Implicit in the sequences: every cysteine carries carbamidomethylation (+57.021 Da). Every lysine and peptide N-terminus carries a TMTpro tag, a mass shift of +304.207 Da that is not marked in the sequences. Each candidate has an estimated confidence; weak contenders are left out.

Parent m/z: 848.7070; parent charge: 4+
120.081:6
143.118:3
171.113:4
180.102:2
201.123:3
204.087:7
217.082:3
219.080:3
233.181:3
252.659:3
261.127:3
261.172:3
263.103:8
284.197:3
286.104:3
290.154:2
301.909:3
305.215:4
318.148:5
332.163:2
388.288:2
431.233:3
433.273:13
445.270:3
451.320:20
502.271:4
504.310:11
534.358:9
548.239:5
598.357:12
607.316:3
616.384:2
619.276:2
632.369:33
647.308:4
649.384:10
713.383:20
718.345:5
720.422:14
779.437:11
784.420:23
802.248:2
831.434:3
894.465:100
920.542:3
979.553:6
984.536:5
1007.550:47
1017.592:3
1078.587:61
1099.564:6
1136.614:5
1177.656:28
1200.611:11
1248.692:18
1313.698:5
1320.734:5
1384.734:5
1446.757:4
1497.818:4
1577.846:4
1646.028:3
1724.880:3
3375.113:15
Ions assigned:
y1 451.32
y2 598.36
y3 713.38
y4 784.42
y6 984.54
y7 1099.56
y8 1200.61
y9 1313.70
y10 1384.73
y11 1497.82
b1 433.27
b2 504.31
b3 632.37
b4 779.44
b5 894.47
b6 1007.55
b7 1078.59
b8 1177.66
b9 1248.69
b12 1577.85
b13 1724.88
y2-CH4SO 534.36
y3-CH4SO 649.38
y4-CH4SO 720.42
y6-CH4SO 920.54
y8-CH4SO 1136.61
y10-CH4SO 1320.73
b11-H2O 1446.76
a6 979.55
internal AV-CO 143.12
internal AV 171.11
internal SL 201.12
internal SE 217.08
internal M[Oxidation]A 219.08
internal IM[Oxidation] 261.13
internal FD 263.10
internal IAV 284.20
internal M[Oxidation]AV 318.15
internal IM[Oxidation]A 332.16
internal IM[Oxidation]AV 431.23
F immonium 120.08
tag ion 305.22
Candidate sequences: {"QAQFDIAVASEIM[Oxidation]AVLALTDSLADM[Oxidation]K": "confident"}
PTMs: oxidation on M13 and oxidation on M25; Elemental formula: C136[13C]14H249N31[15N]4O48S2; Theoretical neutral mass: 3390.7912 Da; Explained intensity: 87%; Cleavages seen: 21 of 25; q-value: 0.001; Measured neutral mass: 3390.799 Da; Order taken from the database: S10-I12, A14-V15, S21-L22

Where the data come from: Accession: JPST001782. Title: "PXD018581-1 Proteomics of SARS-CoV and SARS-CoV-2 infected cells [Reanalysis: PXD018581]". Conditions of this sample: organism: Homo sapiens; strain: H1299; material: cells. Proteolysis was carried out with trypsin. The experiment used Q Exactive HF-X as its mass spectrometer.